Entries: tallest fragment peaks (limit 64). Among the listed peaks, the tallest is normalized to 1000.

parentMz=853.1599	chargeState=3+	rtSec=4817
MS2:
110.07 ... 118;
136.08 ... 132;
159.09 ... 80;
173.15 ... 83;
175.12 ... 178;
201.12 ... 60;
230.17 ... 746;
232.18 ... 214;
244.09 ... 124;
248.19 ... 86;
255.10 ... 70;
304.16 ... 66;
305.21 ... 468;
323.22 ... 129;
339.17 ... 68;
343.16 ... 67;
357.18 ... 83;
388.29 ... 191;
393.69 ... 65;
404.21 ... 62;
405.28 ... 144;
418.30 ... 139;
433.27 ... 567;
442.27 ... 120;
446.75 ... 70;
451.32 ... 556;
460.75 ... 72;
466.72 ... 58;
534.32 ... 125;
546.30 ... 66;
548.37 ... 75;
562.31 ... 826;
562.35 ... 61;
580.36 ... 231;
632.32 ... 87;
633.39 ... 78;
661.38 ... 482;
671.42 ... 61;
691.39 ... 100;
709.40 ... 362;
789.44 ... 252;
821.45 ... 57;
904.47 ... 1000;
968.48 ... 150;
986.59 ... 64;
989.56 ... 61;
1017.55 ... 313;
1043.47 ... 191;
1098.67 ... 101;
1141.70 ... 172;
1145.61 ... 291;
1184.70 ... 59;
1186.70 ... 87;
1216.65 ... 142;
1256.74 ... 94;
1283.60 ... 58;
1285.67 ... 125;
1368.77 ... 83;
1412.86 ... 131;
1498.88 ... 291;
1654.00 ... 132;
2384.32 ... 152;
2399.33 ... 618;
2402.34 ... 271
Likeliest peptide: (tmtpro)-QEVQDLQASLK(tmtpro)EEK(tmtpro)
Match confidence: very high
PTMs: a TMTpro tag on the N-terminus, a TMTpro tag on K11 and a TMTpro tag on K14
Molecular formula: C93[13C]21H192N22[15N]6O36
Explained intensity: 58%
Bond coverage: 12 of 13
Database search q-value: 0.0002
From protein: Early endosome antigen 1 (Eea1, Q8BL66)
Protein positions: 90-103
Interpreted peaks: {"451.32": "y(1)", "580.36": "y(2)", "709.40": "y(3)", "1141.70": "y(4)", "671.42": "y(6) 2+", "1412.86": "y(7)", "1654.00": "y(9)", "433.27": "b(1)", "562.31": "b(2)", "661.38": "b(3)", "789.44": "b(4)", "904.47": "b(5)", "1017.55": "b(6)", "1145.61": "b(7)", "1216.65": "b(8)", "989.56": "b(12) 2+", "562.35": "y(2)-H2O", "691.39": "y(3)-H2O", "1285.67": "b(9)-H2O", "405.28": "a(1)", "534.32": "a(2)", "633.39": "a(3)", "201.12": "SL internal", "244.09": "QD internal", "339.17": "EVQ-H2O internal", "343.16": "VQD internal", "357.18": "EVQ internal", "305.21": "cleaved tag"}

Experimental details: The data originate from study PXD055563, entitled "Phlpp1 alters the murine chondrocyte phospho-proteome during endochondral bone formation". Sample origin: Mus musculus. Recorded for this sample: material: chondrocytes; extract: total protein (unenriched); fraction: 01. Protease used: trypsin. The peptides were measured on Orbitrap Fusion Lumos.